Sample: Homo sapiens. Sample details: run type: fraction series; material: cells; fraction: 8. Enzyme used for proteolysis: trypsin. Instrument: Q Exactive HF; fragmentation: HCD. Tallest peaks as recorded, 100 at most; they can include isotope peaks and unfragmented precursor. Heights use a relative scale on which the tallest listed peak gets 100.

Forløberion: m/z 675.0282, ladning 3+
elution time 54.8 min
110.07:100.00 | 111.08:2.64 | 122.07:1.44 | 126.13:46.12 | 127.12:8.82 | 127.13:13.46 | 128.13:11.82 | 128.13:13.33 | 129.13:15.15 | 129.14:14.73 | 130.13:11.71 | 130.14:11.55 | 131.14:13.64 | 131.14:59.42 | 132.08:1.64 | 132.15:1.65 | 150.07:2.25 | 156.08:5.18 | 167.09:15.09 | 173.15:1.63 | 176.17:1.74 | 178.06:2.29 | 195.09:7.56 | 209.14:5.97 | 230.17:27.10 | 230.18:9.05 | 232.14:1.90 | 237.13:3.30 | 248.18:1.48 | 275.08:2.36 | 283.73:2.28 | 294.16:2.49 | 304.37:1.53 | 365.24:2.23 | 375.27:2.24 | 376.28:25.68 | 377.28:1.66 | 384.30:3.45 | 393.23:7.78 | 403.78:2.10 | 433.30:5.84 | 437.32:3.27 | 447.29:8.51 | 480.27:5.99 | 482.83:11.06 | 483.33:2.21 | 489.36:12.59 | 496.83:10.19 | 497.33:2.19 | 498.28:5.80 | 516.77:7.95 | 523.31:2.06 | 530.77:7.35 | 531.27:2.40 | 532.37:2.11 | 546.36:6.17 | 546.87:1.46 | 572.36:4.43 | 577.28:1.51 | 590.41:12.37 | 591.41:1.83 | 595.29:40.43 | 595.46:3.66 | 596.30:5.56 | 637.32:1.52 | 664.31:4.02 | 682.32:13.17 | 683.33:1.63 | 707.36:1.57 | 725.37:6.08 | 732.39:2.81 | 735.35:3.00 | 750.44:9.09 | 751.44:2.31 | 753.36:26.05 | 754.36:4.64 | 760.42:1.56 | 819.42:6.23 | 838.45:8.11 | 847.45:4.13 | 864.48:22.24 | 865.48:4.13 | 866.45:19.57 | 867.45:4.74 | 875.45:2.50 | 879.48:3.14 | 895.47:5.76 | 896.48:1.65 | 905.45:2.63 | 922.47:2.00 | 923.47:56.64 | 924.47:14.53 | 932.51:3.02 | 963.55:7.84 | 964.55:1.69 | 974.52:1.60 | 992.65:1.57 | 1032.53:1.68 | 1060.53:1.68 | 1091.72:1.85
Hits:
- [TMT6plex]-YSN[Deamidated]SALGHVNC[Carbamidomethyl]TIK[TMT6plex], 0.99
Modified residues: a TMT 6/10/11-plex tag on the N-terminus, deamidation on N3, carbamidomethylation on C11 and a TMT 6/10/11-plex tag on K14 | Elemental formula: C82[13C]8H145N21[15N]2O27S | Precursor error: +0.9 ppm | Cleavages seen: 13 of 13 | Taxon: Homo sapiens | Residues whose order the peaks leave open: none
Interpreted peaks:
110.07  imm H
111.08  imm H isotope
126.13  reporter ion
127.12  reporter ion
127.13  reporter ion
128.13  reporter ion
128.13  reporter ion
129.13  reporter ion
129.14  reporter ion
130.13  reporter ion
130.14  reporter ion
131.14  reporter ion
131.14  reporter ion
132.15  reporter ion isotope
167.09  int(GH-CO)
195.09  int(GH)
209.14  int(HV-CO)
230.17  cleaved tag
237.13  int(HV)
275.08  int(NC[Carbamidomethyl])
294.16  int(GHV)
365.24  a1
376.28  y1
377.28  y1 isotope
393.23  b1
480.27  b2
489.36  y2
530.77  b8++
531.27  b8++ isotope
577.28  b3-H2O
590.41  y3
591.41  y3 isotope
595.29  b3
596.30  b3 isotope
637.32  b10++
664.31  b4-H2O
682.32  b4
683.33  b4 isotope
725.37  a5
735.35  b5-H2O
750.44  y4
751.44  y4 isotope
753.36  b5
754.36  b5 isotope
838.45  a6
847.45  y5-NH3
864.48  y5
865.48  y5 isotope
866.45  b6
867.45  b6 isotope
895.47  a7
896.48  a7 isotope
905.45  b7-H2O
923.47  b7
924.47  b7 isotope
963.55  y6
964.55  y6 isotope
1032.53  a8
1060.53  b8